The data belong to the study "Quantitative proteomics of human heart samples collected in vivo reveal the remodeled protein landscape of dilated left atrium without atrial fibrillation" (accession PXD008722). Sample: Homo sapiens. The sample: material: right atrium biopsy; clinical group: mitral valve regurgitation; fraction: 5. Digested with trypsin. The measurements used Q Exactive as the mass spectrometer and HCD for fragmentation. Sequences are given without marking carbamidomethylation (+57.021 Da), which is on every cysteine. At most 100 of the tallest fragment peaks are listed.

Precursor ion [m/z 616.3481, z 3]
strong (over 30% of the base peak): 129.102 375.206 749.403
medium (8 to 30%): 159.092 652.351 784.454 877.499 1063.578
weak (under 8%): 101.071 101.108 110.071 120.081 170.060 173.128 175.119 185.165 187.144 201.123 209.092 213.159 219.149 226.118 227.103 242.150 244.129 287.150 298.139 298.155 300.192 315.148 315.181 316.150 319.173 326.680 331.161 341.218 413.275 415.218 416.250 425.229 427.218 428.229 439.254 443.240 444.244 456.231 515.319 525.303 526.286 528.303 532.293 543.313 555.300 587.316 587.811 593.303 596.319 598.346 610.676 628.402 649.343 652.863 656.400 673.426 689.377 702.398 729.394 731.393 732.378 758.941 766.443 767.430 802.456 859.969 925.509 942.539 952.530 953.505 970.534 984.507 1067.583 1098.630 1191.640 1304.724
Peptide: KDSLVLQWKPPVHSGR
How sure: 99%
Competing matches: -
PTMs: none
Elemental formula: C84H135N25O22
Calculated mass: 1846.0214 Da
Matched intensity: 82%
Protein's organism: Homo sapiens
Observed mass: 1846.022 Da
Fragment matches:
101.071 imm Q
101.108 a1
110.071 imm H
159.092 imm W
173.128 int SL-CO
175.119 y1
185.165 int LV-CO
201.123 int SL
213.159 int LV
226.118 b2-H2O
227.103 b2-NH3
242.150 int LQ
244.129 b2
287.150 int QW-CO
298.139 int DSL-H2O
300.192 int SLV
315.148 int QW
315.181 int WK
316.150 int DSL
319.173 y3
326.680 y6++
331.161 b3
341.218 int VLQ
375.206 y7++
413.275 int SLVL
415.218 int DSLV
416.250 a4
427.218 b4-NH3
428.229 int LQW
439.254 y8++
443.240 int QWK
444.244 b4
456.231 y4
515.319 a5
525.303 b5-H2O
526.286 b5-NH3
532.293 y9++
543.313 b5
555.300 y5
587.316 y10-H2O++
587.811 y10-NH3++
596.319 y10++
598.346 b10++
610.676 precursor-NH3+++
628.402 a6
652.351 y6
652.863 y11++
656.400 b6
702.398 y12++
731.393 y7-H2O
732.378 y7-NH3
749.403 y7
758.941 y13++
766.443 b7-H2O
767.430 b7-NH3
784.454 b7
802.456 y14++
859.969 y15++
877.499 y8
942.539 a8
952.530 b8-H2O
953.505 b8-NH3
970.534 b8
1063.578 y9
1098.630 b9
1191.640 y10
1304.724 y11